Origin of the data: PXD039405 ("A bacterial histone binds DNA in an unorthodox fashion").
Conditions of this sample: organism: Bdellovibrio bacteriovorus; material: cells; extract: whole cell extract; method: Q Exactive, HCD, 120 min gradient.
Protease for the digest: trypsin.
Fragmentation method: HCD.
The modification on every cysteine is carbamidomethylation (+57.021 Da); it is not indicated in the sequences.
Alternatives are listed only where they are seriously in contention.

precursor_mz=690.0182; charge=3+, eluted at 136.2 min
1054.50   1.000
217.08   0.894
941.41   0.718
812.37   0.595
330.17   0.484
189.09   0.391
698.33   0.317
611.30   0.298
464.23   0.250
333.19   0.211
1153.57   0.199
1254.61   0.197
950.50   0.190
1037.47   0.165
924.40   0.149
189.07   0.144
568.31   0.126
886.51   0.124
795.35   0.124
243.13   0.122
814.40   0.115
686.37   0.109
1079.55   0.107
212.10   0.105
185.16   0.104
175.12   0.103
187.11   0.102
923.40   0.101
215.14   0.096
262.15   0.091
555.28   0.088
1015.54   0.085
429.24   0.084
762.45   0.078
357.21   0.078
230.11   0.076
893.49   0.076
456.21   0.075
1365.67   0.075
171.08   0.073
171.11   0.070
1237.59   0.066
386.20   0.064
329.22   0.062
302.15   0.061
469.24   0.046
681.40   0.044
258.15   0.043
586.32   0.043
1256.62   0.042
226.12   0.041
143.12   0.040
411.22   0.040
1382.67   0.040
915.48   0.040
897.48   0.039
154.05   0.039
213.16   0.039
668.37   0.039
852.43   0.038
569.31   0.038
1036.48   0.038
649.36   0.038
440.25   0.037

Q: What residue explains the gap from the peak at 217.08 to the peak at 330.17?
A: Gap of 113.09 observed, consistent with residue mass 113.08 for leucine or isoleucine (L/I).

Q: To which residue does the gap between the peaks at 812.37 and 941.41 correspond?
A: They sit 129.04 apart, and that matches glutamate (E) (residue mass 129.04).

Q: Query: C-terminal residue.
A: The residue is arginine (R).

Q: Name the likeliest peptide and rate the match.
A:
1) SEIVSGIQTVLENSFMASR, 0.99

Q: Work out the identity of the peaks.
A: internal-GI-28 (143.12); internal-GI (171.11); y1 (175.12); internal-IV-28 (185.16); internal-VS (187.11); a2 (189.09); internal-QT-18 (212.10); internal-IV (213.16); internal-EI-28 (215.14); b2 (217.08); internal-QT (230.11); internal-EI (243.13); internal-SGI (258.15); y2 (262.15); b3 (330.17); y3 (333.19); internal-IVSG (357.21); internal-SGIQ (386.20); b4-18 (411.22); b4 (429.24); y4 (464.23); b6-18 (555.28); y5 (611.30); b7-18 (668.37); b7 (686.37); y6 (698.33); y7 (812.37); b9-18 (897.48); b9 (915.48); y8-18 (923.40); y8-17 (924.40); y8 (941.41); y9-18 (1036.48); y9-17 (1037.47); y9 (1054.50); y10 (1153.57); y11-17 (1237.59); y11 (1254.61); y12 (1382.67)

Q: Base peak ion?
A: Peak m/z 1054.50 -> y9: the last 9 residues (LENSFMASR), charge 1+.

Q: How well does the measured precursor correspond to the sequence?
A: Taking 690.0175 as the calculated m/z, the error equals +1.0 ppm.

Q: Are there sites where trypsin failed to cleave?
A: It has none.

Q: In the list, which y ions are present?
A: y1, y2, y3, y4, y5, y6, y7, y8, y9, y10, y11 and y12.